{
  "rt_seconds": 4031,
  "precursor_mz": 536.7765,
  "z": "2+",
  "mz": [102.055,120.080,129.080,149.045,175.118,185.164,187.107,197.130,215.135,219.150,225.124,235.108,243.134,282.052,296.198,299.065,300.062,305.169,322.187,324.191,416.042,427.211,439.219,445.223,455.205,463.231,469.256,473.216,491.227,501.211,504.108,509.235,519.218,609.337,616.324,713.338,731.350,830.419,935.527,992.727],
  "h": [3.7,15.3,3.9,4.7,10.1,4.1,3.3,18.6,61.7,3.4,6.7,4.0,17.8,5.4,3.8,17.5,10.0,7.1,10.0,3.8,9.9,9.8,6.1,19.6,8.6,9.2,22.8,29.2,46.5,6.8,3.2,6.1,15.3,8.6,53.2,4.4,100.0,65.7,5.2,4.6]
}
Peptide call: ELVDFFFR (prob. 99%)
PTMs: none; Explained intensity: 49%; Measured neutral mass: 1071.538 Da
Assignments: a1 102.055; Imm-F 120.080; y1 175.118; b2-H2O 225.124; b2 243.134; y2 322.187; b3-H2O 324.191; b4-H2O 439.219; y3 469.256; y4 616.324; y5-H2O 713.338; y5 731.350; y6 830.419

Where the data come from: The protein sample was treated with trypsin for digestion.